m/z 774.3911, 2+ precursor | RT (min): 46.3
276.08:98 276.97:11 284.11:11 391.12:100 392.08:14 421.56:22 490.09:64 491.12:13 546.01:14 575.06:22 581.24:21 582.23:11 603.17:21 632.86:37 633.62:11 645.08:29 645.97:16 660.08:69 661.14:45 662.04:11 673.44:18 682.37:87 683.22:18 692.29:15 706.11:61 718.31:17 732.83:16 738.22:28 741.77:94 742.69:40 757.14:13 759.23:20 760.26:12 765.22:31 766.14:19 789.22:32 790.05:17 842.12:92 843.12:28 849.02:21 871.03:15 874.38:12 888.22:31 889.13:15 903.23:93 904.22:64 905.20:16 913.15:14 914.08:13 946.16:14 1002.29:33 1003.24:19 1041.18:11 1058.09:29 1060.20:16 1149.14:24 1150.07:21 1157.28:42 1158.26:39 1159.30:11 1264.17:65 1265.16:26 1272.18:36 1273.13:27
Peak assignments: 276.08 is y2 | 391.12 is y3 | 490.09 is y4 | 603.17 is y5 | 660.08 is y6 | 789.22 is y7 | 903.23 is y8 | 1002.29 is y9 | 1149.14 is y10 | 575.06 is y10 2+ | 1264.17 is y11 | 632.86 is y11 2+ | 682.37 is y12 2+ | 284.11 is b3 | 546.01 is b5 | 645.08 is b6 | 759.23 is b7 | 888.22 is b8 | 1157.28 is b11 | 1272.18 is b12 | 1041.18 is b10-NH3 | 765.22 is precursor-H2O 2+ | 392.08 is y3 iso1 | 491.12 is y4 iso1 | 760.26 is b7 iso1 | 790.05 is y7 iso1 | 889.13 is b8 iso1 | 904.22 is y8 iso1 | 1003.24 is y9 iso1 | 1150.07 is y10 iso1 | 1265.16 is y11 iso1 | 1273.13 is b12 iso1
Rank 1: IAVDM(ox)VNEGIVDTR (0.99)
PTMs: oxidation on M5 | Monoisotopic mass: 1546.7661 Da | Precursor mass error: +1.0 ppm | Matched intensity: 60% | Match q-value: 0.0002

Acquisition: Protease used: trypsin. Precursors were fragmented using CID. Fragments were measured at unit resolution, so match them within 0.5 m/z.